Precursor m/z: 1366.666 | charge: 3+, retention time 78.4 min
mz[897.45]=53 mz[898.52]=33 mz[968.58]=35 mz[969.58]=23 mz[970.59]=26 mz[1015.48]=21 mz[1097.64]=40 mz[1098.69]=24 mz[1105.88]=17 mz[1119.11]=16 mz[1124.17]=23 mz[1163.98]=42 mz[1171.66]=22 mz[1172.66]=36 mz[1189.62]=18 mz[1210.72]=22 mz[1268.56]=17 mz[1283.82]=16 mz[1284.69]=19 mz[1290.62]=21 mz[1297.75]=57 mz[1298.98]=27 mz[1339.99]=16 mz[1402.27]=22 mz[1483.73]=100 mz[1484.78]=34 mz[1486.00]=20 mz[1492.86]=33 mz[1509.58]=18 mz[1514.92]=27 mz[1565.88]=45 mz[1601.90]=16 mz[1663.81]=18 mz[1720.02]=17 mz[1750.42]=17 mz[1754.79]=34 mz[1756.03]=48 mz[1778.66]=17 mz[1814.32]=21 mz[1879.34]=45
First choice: ESVTEDLSEKAPEVAETVDNTVGTIDASIEAPQAEEPVK
Assignment confidence: highly likely
Monoisotopic mass: 4096.9700 Da; Share of listed intensity explained: 57%; Bonds covered: 11 of 38; Protein: Zinc-ribbon domain-containing protein (SAMN02745229_02999, A0A1M6AQR2); Residues: 346-384; Stretches of unproven order: E1-A11, P12-V14, A15-D19, N20-V22, G23-I25, D26-A27, P32-E35, E36-K39
Annotation:
  897.45 y8
  968.58 y9
  1097.64 y10
  1210.72 y11
  1297.75 y12
  1483.73 y14
  1754.79 y17
  1189.62 b11
  1514.92 b14
  1015.48 b19^2
  1172.66 b22^2
  1565.88 b30^2
  1814.32 b35^2
  1283.82 y25-H2O^2
  1171.66 b11-H2O
  898.52 y8 M+1
  969.58 y9 M+1
  1098.69 y10 M+1
  1484.78 y14 M+1

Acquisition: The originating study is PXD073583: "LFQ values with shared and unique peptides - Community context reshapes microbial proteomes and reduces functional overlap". Recorded for this sample: medium: YCFA medium. Protein cleavage by trypsin. The technique used to fragment the peptides was CID. Fragment masses are of low resolution, good to about 0.5 m/z.